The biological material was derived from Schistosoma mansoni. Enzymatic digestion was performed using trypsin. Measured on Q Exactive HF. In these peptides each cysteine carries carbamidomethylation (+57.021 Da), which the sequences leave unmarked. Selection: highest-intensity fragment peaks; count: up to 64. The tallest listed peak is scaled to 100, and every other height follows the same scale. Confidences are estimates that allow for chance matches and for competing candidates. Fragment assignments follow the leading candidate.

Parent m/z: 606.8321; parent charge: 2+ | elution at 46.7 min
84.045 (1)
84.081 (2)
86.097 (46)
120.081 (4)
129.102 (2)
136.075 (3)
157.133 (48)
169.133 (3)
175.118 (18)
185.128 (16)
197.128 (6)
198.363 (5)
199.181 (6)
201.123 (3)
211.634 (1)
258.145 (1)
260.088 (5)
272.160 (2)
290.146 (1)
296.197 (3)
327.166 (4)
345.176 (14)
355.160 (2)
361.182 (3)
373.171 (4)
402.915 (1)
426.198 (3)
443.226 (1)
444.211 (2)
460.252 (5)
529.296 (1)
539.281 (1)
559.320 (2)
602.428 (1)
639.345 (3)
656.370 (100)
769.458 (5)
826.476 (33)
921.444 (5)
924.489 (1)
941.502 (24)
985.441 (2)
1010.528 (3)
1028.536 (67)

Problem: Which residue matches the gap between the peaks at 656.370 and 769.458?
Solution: The gap equals 113.088 and corresponds to leucine or isoleucine (L/I), which has a residue mass of 113.084.

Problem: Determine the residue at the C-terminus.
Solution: Arginine [R].

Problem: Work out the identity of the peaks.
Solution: 175.118 (y1+ +R), 290.146 (y2+ +D), 361.182 (y3+ +A), 460.252 (y4+ +V), 559.320 (y5+ +V), 656.370 (y6+ +P), 769.458 (y7+ +I), 826.476 (y8+ +G), 941.502 (y9+ +N[+0.9840]), 1028.536 (y10+ +S), 185.128 (b2+ +AI), 272.160 (b3+ +S), 444.211 (b5+ +N[+0.9840]G), 443.226 (y4-NH3+), 639.345 (y6-NH3+), 1010.528 (y10-H2O+), 426.198 (b5-H2O+), 539.281 (b6-H2O+), 157.133 (a2+), 169.133 (internal-PV-CO), 197.128 (internal-PV), 201.123 (internal-IS), 260.088 (internal-SN[+0.9840]G), 296.197 (internal-PVV), 373.171 (internal-ISN[+0.9840]G), 86.097 (immonium L/I)

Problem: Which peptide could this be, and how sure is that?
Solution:
#1 AISN[+0.9840]GIPVVADR | 99%